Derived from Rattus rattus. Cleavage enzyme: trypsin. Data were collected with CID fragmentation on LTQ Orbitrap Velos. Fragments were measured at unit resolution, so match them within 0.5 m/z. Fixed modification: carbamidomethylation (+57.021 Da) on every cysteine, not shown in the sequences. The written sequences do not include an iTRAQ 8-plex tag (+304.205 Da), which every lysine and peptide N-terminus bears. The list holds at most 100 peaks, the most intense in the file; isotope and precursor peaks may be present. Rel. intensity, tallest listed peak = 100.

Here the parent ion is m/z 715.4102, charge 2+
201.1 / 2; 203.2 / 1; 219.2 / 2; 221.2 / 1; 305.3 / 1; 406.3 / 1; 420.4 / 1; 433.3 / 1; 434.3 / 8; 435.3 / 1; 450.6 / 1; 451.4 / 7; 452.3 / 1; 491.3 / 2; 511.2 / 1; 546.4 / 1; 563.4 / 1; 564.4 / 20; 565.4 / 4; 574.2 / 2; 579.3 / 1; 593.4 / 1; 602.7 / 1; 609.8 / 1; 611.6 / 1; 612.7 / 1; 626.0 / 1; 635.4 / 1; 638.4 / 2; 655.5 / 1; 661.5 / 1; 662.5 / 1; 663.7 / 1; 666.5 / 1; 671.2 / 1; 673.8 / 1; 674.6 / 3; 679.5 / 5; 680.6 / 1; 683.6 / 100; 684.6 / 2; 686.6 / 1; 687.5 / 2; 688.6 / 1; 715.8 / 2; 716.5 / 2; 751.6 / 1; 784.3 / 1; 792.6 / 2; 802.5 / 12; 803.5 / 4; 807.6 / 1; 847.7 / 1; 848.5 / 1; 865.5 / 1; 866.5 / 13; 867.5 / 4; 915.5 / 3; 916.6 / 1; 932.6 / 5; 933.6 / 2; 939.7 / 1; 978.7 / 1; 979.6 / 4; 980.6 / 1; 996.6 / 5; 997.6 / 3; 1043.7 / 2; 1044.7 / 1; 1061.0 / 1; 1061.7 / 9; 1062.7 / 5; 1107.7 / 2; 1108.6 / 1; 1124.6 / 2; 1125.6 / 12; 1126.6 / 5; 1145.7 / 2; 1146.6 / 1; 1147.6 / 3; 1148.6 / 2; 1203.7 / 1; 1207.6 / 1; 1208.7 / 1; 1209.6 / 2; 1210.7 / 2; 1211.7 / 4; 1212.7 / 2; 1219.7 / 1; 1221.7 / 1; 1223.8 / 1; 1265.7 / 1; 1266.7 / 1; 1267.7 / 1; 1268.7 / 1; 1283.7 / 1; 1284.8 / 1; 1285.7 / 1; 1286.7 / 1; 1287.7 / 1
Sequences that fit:
  EGM[Oxidation]IDIK (99%)
Modified residues: oxidation on M3
Precursor error: -3.4 ppm
Intensity explained: 23%
Bonds covered: 5 of 6
Assignments: b1 = 434.3, b1 13C = 435.3, y1 = 451.4, y1 13C = 452.3, y2 = 564.4, y2 13C = 565.4, b3 = 638.4, y3 = 679.5, y3 13C = 680.6, y4 = 792.6, b5 = 866.5, b5 13C = 867.5, y6 = 996.6, y6 13C = 997.6